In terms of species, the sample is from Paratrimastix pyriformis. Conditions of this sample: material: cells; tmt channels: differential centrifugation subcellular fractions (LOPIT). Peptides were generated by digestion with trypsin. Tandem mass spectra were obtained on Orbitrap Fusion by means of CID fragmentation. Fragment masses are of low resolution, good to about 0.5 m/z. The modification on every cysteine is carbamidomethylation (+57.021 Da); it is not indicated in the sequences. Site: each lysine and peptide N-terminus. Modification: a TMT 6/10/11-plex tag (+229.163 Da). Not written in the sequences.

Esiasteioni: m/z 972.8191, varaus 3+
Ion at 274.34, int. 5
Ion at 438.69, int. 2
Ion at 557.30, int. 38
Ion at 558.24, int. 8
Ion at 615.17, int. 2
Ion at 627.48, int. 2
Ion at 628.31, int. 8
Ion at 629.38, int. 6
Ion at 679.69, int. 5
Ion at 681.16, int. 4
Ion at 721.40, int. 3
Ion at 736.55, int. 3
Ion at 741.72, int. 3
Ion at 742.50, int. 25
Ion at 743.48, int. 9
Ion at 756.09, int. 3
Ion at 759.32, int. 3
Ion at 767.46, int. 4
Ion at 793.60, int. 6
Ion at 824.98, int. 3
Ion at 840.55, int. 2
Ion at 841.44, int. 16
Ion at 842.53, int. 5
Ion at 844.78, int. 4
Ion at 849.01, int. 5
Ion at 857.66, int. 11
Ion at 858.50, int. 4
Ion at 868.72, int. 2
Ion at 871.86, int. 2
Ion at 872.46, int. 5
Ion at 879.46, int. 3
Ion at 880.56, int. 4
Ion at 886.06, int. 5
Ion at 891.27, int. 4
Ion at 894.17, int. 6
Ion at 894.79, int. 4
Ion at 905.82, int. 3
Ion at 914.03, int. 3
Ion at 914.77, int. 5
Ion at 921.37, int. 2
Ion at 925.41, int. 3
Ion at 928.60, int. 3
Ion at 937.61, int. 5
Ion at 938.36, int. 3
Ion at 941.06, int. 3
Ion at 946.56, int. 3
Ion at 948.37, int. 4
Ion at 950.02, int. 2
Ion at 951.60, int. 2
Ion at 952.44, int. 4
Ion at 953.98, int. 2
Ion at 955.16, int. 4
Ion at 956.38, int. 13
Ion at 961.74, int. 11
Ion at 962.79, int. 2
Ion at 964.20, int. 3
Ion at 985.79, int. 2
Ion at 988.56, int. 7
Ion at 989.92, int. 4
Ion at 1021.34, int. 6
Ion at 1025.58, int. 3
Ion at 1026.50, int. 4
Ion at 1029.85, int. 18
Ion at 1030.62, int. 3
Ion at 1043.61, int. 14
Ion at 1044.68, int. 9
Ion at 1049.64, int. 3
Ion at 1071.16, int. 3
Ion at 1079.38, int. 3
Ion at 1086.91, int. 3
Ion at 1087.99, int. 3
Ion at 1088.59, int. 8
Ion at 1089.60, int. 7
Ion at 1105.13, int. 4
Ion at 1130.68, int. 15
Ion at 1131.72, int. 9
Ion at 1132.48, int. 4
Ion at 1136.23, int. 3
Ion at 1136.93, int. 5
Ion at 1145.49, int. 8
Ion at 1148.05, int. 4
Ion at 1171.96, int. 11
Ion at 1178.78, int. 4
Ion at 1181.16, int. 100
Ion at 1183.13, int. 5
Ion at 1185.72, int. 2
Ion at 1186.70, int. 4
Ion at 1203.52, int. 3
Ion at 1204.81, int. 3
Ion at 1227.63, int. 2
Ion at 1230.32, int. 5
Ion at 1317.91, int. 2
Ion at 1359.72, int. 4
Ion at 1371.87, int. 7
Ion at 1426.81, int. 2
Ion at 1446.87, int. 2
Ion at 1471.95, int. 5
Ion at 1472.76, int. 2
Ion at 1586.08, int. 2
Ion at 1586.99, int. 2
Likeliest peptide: YGTELSYSPMLNQNTFVNAPADVR
ID confidence: high, 99%
Alternative assignments: none in contention
Formula: C126[13C]4H199N32[15N]O41S; Share of listed intensity explained: 35%; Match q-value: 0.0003
Peak identities: y2 (274.34) | y5 (557.30) | y5 M+1 (558.24) | y6 (628.31) | y7 (742.50) | y7 M+1 (743.48) | y8 (841.44) | y8 M+1 (842.53) | b13^2+ (857.66) | b6 (880.56) | y16^2+ (894.17) | y17^2+ (937.61) | y9 (988.56) | b7-18 (1025.58) | b16-18^2+ (1029.85) | b7 (1043.61) | b7 M+1 (1044.68) | b8 (1130.68) | b8 M+1 (1131.72) | y11 (1203.52) | b9 (1227.63)